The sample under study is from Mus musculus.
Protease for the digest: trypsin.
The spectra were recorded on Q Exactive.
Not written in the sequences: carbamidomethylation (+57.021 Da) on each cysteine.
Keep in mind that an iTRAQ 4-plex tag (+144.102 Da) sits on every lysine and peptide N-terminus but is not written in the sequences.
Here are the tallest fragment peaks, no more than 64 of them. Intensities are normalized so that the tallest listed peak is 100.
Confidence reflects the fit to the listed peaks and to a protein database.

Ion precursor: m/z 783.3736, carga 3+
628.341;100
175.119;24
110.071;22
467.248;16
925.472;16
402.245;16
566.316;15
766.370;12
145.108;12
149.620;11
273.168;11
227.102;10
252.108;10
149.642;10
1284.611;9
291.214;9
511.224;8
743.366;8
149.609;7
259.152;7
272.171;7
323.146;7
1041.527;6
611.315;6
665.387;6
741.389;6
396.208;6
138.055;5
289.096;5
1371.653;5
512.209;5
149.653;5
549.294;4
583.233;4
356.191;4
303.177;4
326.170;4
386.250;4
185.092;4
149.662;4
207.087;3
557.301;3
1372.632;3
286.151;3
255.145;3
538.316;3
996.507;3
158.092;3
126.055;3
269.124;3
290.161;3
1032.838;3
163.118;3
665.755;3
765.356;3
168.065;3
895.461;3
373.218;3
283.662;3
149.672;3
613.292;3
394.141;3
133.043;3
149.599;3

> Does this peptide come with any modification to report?
None.

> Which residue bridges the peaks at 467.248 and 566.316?
The difference is 99.068, which corresponds to valine (V), residue mass 99.068.

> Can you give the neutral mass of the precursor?
Neutral mass: 2347.099 Da; formula: (m/z − 1.00728) × 3.

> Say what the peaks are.
110.07 [immonium H], 133.04 [immonium C(cam)], 145.11 [tag ion], 158.09 [y1-NH3+], 175.12 [y1+], 227.10 [internal PE], 252.11 [internal HN], 259.15 [b1+], 283.66 [b4++], 286.15 [y2-NH3+], 289.10 [internal CQ], 303.18 [y2+], 323.15 [internal HNA], 326.17 [internal IDP], 396.21 [b2+], 402.25 [y3+], 467.25 [b3+], 549.29 [b4-NH3+], 566.32 [b4+], 611.32 [y5-NH3+], 628.34 [y5+], 665.39 [b5+], 743.37 [y6+], 1041.53 [y9+]

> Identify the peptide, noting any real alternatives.
NHAVVCQGCHNAIDPEVQR - 99%

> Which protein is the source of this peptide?
Testin (Tes, P47226), residues 358 to 376.

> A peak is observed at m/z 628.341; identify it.
The ion y5+ gives the peak at m/z 628.341; it corresponds to the last 5 residues (PEVQR), charge 1+.

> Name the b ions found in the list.
b1, b2, b3, b4 and b5.

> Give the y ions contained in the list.
y1, y2, y3, y5, y6 and y9.